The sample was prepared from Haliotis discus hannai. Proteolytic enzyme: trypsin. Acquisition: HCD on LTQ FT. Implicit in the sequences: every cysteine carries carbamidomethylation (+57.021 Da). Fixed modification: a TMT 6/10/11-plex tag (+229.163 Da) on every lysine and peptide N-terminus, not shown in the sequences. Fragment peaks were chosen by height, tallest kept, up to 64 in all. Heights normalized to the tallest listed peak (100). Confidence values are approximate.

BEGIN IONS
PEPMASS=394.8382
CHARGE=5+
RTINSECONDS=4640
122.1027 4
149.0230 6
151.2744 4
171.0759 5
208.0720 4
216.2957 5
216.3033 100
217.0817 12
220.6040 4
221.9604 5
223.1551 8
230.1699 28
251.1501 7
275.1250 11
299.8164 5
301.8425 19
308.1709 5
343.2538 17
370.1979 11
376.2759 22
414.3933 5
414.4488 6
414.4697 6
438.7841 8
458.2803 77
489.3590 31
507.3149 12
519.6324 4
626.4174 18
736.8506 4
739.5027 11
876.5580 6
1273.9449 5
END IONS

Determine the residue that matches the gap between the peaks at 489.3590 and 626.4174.
The gap equals 137.0584 and corresponds to histidine (H), which has a residue mass of 137.0589.

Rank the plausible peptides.
LDITDAVHHLHLK
Confidence: 0.99

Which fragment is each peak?
376.28 (y1), 489.36 (y2), 626.42 (y3), 739.50 (y4), 876.56 (y5), 438.78 (y5^2+), 507.31 (y6^2+), 343.25 (b1), 458.28 (b2), 217.08 (internal TD), 223.16 (internal HL-CO), 251.15 (internal HL), 275.13 (internal HH), 308.17 (internal AVH), 230.17 (cleaved tag)

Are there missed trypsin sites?
No.

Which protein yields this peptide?
Hemocyanin type 1 (A0A7R6RYX0), residues 3276 to 3288.